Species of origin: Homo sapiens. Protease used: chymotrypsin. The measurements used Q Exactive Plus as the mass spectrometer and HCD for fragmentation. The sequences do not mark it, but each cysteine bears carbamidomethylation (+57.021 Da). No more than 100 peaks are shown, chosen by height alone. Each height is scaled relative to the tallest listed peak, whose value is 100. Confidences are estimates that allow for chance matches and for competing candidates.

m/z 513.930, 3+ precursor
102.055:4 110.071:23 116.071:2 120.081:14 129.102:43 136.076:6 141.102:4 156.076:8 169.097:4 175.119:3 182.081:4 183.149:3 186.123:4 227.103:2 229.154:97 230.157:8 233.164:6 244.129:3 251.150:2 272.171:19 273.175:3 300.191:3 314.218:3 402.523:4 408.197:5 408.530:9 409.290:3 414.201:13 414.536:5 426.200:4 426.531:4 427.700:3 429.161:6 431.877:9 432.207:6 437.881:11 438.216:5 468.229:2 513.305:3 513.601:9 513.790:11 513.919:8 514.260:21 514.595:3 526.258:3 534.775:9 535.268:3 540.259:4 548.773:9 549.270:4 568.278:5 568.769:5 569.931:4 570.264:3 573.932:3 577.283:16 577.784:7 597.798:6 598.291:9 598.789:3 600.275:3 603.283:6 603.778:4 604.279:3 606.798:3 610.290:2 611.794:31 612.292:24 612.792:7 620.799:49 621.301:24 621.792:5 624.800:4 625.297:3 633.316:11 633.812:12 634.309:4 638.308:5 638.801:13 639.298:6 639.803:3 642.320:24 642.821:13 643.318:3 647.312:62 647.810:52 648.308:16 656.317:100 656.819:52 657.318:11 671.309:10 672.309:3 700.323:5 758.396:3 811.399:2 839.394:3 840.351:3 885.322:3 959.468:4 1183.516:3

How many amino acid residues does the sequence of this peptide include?
Peptide length = 15 residues.

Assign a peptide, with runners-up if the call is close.
KGKISEDSNHGSAPL - 99%

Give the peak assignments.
{"102.06": "immonium E", "110.07": "immonium H", "169.10": "b2-NH3", "186.12": "b2", "229.15": "y2", "230.16": "y2 iso1", "300.19": "y3", "314.22": "b3", "409.29": "b4-H2O", "540.26": "b10-NH3++", "548.77": "b10++", "549.27": "b10++ iso1", "568.28": "b11-H2O++", "568.77": "b11-NH3++", "577.28": "b11++", "577.78": "b11++ iso1", "611.79": "b12-H2O++", "612.29": "b12-H2O++ iso1", "612.79": "b12-H2O++ iso2", "620.80": "b12++", "621.30": "b12++ iso1", "647.31": "b13-H2O++", "647.81": "b13-H2O++ iso1", "648.31": "b13-H2O++ iso2", "656.32": "b13++", "656.82": "b13++ iso1", "657.32": "b13++ iso2", "758.40": "b7"}

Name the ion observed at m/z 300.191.
The peak at m/z 300.191 is assigned to y3, which represents the last 3 residues (APL), charge 1+.

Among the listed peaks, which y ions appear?
y2 and y3.

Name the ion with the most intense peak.
The signal at m/z 656.317 is annotated b13++: the first 13 residues (KGKISEDSNHGSA), charge 2+.

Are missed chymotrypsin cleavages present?
Zero.